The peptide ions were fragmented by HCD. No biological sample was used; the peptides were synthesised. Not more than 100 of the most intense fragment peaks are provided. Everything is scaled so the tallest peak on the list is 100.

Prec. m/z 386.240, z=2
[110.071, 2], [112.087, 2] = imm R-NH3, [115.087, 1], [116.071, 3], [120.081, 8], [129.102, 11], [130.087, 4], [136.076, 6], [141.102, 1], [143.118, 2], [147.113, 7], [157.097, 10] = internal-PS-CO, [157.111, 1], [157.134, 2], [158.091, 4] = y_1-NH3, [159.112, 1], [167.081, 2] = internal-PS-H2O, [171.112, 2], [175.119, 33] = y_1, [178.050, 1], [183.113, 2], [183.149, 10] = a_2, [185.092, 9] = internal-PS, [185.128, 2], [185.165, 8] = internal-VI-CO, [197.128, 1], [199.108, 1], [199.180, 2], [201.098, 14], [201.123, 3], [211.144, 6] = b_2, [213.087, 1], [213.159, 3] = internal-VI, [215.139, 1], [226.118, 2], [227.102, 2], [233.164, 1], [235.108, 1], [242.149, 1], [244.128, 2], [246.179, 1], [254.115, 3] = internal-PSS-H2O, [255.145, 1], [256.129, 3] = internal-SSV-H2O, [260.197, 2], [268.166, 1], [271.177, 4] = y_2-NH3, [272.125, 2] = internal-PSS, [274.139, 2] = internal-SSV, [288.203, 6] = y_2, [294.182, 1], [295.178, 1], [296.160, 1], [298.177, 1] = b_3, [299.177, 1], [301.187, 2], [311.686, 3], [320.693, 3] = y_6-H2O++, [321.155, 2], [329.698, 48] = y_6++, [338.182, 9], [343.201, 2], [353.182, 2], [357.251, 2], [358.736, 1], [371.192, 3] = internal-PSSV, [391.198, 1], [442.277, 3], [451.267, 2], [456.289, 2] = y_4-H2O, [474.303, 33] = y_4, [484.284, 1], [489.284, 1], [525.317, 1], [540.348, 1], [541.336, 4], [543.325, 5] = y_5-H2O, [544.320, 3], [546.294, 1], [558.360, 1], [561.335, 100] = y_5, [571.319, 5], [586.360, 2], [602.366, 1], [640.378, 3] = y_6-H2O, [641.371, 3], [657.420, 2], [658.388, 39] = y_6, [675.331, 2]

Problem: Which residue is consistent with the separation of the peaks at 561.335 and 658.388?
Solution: The interval measures 97.053 and matches proline (P), residue mass 97.053.

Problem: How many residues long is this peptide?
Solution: 7 residues.

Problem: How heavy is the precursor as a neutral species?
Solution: Taking the proton mass 1.00728 off the m/z and then multiplying by 2 gives 770.465 Da.

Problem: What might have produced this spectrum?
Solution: LPSSVIR 0.98

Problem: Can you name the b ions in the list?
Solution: b2 and b3.

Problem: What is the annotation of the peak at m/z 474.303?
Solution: The peak at m/z 474.303 comes from y_4, that is, the last 4 residues (SVIR), charge 1+.

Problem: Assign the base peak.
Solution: m/z 561.335, ion y_5, the last 5 residues (SSVIR), charge 1+.

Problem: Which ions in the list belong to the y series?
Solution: y1, y2, y4, y5 and y6.